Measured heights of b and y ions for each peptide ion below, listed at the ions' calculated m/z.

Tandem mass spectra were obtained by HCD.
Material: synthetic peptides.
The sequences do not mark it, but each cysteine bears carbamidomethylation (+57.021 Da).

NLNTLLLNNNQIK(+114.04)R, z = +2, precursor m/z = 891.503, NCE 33
175.119 [20] (y(1))
228.134 [37] (b(2))
342.177 [9] (b(3))
417.257 [17] (y(2))
443.225 [25] (b(4))
530.341 [7] (y(3))
556.309 [13] (b(5))
557.310 [3] (y(8)++)
658.399 [8] (y(4))
669.393 [10] (b(6))
772.442 [16] (y(5))
886.485 [30] (y(6))
1000.528 [95] (y(7))
1113.612 [100] (y(8))
1226.696 [91] (y(9))
1339.781 [35] (y(10))
1440.828 [20] (y(11))
1554.871 [12] (y(12))

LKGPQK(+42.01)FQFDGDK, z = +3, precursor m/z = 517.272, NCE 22
147.113 [3] (y(1))
242.186 [22] (b(2))
262.663 [2] (b(5)++)
291.132 [3] (y(5)++)
319.161 [8] (y(3))
347.716 [23] (b(6)++)
355.161 [6] (y(6)++)
421.250 [20] (b(7)++)
428.695 [16] (y(7)++)
434.188 [14] (y(4))
485.279 [34] (b(8)++)
513.748 [24] (y(8)++)
524.319 [8] (b(5))
558.814 [6] (b(9)++)
577.777 [4] (y(9)++)
581.257 [65] (y(5))
616.327 [7] (b(10)++)
626.304 [6] (y(10)++)
654.815 [100] (y(11)++)
694.425 [19] (b(6))
702.351 [5] (b(12)++)
709.315 [44] (y(6))
718.862 [51] (y(12)++)
841.493 [9] (b(7))
856.384 [31] (y(7))
969.552 [3] (b(8))
1026.489 [6] (y(8))

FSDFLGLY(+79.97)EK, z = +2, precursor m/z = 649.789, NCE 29
147.113 [2] (y(1))
235.108 [18] (b(2))
276.155 [3] (y(2))
350.135 [34] (b(3))
497.203 [8] (b(4))
519.185 [18] (y(3))
610.287 [4] (b(5))
632.269 [11] (y(4))
689.291 [100] (y(5))
802.375 [42] (y(6))
949.443 [23] (y(7))
1064.470 [34] (y(8))
1151.502 [23] (y(9))

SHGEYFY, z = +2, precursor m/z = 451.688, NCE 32
182.081 [100] (y(1))
225.098 [64] (b(2))
282.120 [19] (b(3))
329.150 [8] (y(2))
411.162 [65] (b(4))
574.226 [65] (b(5))
721.294 [18] (b(6))

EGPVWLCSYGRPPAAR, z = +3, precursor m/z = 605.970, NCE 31
175.119 [7] (y(1))
187.071 [1] (b(2))
284.124 [2] (b(3))
362.714 [2] (y(7)++)
444.246 [3] (y(8)++)
487.762 [7] (y(9)++)
511.299 [9] (y(5))
567.777 [36] (y(10)++)
569.272 [1] (b(5))
624.319 [74] (y(11)++)
717.359 [100] (y(12)++)
766.893 [13] (y(13)++)
815.420 [5] (y(14)++)
843.930 [2] (y(15)++)

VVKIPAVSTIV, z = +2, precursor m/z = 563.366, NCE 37
118.086 [20] (y(1))
199.144 [34] (b(2))
231.170 [63] (y(2))
304.710 [12] (b(6)++)
327.239 [30] (b(3))
354.244 [23] (b(7)++)
397.760 [6] (b(8)++)
419.250 [2] (y(4))
440.323 [100] (b(4))
608.413 [97] (b(6))
686.408 [7] (y(7))
707.481 [39] (b(7))
794.513 [12] (b(8))
895.561 [24] (b(9))
927.587 [5] (y(9))
1008.645 [3] (b(10))

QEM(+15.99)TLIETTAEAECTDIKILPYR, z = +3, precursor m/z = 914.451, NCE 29
175.119 [11] (y(1))
258.108 [19] (b(2))
405.144 [12] (b(3))
435.235 [60] (y(3))
506.192 [7] (b(4))
548.319 [46] (y(4))
619.276 [6] (b(5))
639.847 [13] (y(10)++)
661.403 [13] (y(5))
704.369 [6] (y(11)++)
732.360 [7] (b(6))
739.887 [14] (y(12)++)
789.498 [23] (y(6))
804.409 [16] (y(13)++)
839.927 [30] (y(14)++)
861.402 [6] (b(7))
890.451 [32] (y(15)++)
902.582 [18] (y(7))
940.975 [49] (y(16)++)
1005.496 [100] (y(17)++)
1017.609 [8] (y(8))
1062.038 [76] (y(18)++)
1118.580 [26] (y(19)++)
1169.104 [18] (y(20)++)
1242.622 [9] (y(21)++)
1278.688 [20] (y(10))
1407.730 [15] (y(11))
1478.767 [15] (y(12))

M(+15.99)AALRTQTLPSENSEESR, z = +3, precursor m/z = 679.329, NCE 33
175.119 [4] (y(1))
219.080 [10] (b(2))
262.151 [9] (y(2))
290.117 [5] (b(3))
391.194 [4] (y(3))
394.708 [8] (b(7)++)
445.232 [16] (b(8)++)
517.723 [35] (y(9)++)
520.236 [3] (y(4))
559.302 [2] (b(5))
607.268 [9] (y(5))
658.337 [4] (b(12)++)
721.311 [15] (y(6))
788.408 [6] (b(7))
817.392 [2] (y(14)++)
850.354 [11] (y(7))
873.935 [8] (y(15)++)
889.456 [23] (b(8))
909.453 [13] (y(16)++)
937.386 [25] (y(8))
944.972 [6] (y(17)++)
1002.540 [24] (b(9))
1034.438 [100] (y(9))
1147.523 [2] (y(10))

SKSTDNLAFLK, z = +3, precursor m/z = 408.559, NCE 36
147.113 [100] (y(1))
204.136 [3] (y(3)++)
216.134 [34] (b(2))
260.197 [78] (y(2))
303.166 [8] (b(3))
404.214 [6] (b(4))
407.265 [49] (y(3))
478.302 [57] (y(4))
519.241 [20] (b(5))
591.386 [4] (y(5))
633.284 [29] (b(6))